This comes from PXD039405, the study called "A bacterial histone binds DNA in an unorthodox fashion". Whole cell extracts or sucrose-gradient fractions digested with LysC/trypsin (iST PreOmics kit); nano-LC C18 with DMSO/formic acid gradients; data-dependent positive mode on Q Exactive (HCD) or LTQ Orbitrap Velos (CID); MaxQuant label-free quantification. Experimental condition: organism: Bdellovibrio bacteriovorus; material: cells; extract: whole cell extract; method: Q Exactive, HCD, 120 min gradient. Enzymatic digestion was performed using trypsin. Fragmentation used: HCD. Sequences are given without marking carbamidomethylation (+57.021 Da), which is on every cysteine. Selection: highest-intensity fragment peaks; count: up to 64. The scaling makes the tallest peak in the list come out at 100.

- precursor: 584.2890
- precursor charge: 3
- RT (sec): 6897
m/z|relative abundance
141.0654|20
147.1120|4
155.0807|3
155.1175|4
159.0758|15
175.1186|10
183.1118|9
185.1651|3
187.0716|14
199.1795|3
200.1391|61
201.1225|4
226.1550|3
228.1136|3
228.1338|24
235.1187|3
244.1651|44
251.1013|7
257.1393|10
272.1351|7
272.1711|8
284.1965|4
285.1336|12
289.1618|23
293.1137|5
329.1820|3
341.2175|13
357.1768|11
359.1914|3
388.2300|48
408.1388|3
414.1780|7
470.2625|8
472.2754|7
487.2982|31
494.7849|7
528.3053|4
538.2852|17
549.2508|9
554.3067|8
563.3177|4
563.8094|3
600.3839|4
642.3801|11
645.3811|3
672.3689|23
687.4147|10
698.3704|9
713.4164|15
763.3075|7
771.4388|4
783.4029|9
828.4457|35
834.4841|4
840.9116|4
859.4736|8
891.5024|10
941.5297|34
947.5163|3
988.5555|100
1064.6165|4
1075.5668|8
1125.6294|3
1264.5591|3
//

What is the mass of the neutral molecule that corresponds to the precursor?
Neutral mass: 1749.845 Da; formula: (m/z − 1.00728) × 3.

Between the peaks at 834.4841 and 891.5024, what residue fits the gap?
Observed difference: 57.0183. Matching residue: glycine (G). Residue mass: 57.0215.

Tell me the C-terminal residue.
The residue is arginine (R).

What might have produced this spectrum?
ADYEFHPGFSLVVGGR, probability 0.99

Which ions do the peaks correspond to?
988.5555,y10
388.2300,y4
487.2982,y5
289.1618,y3
159.0758,a2
187.0716,b2
175.1186,y1
891.5024,y9
687.4147,y7
554.3067,y11-H2O++
414.1780,int. EFH
494.7849,y10++
763.3075,b6
272.1351,y3-NH3
834.4841,y8
563.3177,y11++
600.3839,y6
408.1388,int. DYE
1264.5591,b11
Apparently also in the isolation window: NLIDAGILDPK/2 at m/z 584.83, with y1 147.1120, b2 228.1338, y2 244.1651, b3 341.2175, y3 359.1914, y4 472.2754, y6 642.3801, y7 713.4164, y8 828.4457, y9 941.5297